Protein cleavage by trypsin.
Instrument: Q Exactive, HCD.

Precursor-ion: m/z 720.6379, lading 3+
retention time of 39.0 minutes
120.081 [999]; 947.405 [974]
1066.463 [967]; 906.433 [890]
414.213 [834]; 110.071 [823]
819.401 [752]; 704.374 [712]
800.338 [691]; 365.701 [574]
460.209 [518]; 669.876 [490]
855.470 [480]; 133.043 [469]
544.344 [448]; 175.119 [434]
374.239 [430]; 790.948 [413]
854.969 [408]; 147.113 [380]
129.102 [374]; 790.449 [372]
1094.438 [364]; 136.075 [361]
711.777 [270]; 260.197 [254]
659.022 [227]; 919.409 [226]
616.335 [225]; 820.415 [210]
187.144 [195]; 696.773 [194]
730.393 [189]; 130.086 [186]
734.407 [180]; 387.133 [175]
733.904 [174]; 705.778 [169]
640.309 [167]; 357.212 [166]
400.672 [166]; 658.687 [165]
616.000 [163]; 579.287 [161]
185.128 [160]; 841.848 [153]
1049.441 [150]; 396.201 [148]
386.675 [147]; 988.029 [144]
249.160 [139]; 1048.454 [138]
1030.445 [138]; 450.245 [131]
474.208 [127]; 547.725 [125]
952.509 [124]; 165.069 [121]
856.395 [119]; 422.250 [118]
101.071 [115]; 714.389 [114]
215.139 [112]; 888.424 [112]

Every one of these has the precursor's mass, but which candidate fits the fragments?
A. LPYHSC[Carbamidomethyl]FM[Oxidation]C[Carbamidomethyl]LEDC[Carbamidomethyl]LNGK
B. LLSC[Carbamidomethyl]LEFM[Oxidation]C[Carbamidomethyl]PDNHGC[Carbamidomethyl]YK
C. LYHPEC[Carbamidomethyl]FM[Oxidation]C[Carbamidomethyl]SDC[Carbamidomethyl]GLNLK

Option C.

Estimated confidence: very high, 99%
Peak identities:
m/z 110.071: immonium H
m/z 120.081: immonium F
m/z 129.102: y1-18
m/z 130.086: y1-17
m/z 133.043: immonium C(cam)
m/z 136.075: immonium Y
m/z 147.113: y1
m/z 249.160: a2
m/z 260.197: y2
m/z 357.212: y3-17
m/z 374.239: y3
m/z 387.133: PEC[Carbamidomethyl] internal
m/z 396.201: b3-18
m/z 400.672: b6^2
m/z 414.213: b3
m/z 474.208: b7^2
m/z 544.344: y5
m/z 547.725: b8^2
m/z 640.309: b5
m/z 704.374: y6
m/z 800.338: b6
m/z 819.401: y7
m/z 888.424: y8-18
m/z 906.433: y8
m/z 919.409: a7
m/z 947.405: b7
m/z 1030.445: b8-64
m/z 1048.454: y9-18
m/z 1049.441: y9-17
m/z 1066.463: y9
m/z 1094.438: b8